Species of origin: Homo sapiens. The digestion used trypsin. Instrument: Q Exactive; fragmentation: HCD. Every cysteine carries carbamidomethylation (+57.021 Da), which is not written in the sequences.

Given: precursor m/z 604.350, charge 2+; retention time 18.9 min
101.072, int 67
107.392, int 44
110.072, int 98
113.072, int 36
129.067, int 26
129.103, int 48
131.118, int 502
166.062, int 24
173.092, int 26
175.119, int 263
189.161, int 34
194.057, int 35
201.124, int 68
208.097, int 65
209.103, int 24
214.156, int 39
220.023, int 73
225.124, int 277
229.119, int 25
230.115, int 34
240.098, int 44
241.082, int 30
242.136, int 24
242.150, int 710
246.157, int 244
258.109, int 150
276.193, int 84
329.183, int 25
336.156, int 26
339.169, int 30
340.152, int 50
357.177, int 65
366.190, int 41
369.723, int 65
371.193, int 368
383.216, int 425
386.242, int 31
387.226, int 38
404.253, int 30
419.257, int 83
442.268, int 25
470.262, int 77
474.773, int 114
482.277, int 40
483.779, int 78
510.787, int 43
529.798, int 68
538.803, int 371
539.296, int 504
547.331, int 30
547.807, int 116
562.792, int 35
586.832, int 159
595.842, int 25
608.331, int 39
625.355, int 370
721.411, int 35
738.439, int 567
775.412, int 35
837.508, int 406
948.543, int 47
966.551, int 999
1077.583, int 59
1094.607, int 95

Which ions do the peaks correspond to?
imm Q = 101.072; imm H = 110.072; y1 = 175.119; internal EV-CO = 201.124; internal HA = 209.103; a2 = 214.156; b2-NH3 = 225.124; internal EV = 229.119; internal QE-CO = 230.115; internal QE-H2O = 240.098; b2 = 242.150; y2 = 246.157; internal QE = 258.109; internal QEV-H2O = 339.169; internal QEV = 357.177; y3-NH3 = 366.190; y5²⁺ = 369.723; b3 = 371.193; y3 = 383.216; y6²⁺ = 419.257; a4 = 442.268; b4 = 470.262; y7-H2O²⁺ = 474.773; y7²⁺ = 483.779; y8-H2O²⁺ = 538.803; y8-NH3²⁺ = 539.296; y8²⁺ = 547.807; parent-NH3²⁺ = 595.842; y4-NH3 = 608.331; y4 = 625.355; y5-NH3 = 721.411; y5 = 738.439; y6 = 837.508; y7-H2O = 948.543; y7 = 966.551; y8-NH3 = 1077.583; y8 = 1094.607

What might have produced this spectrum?
IQEVLK[+114.0429]HAR
Probability correct: 99%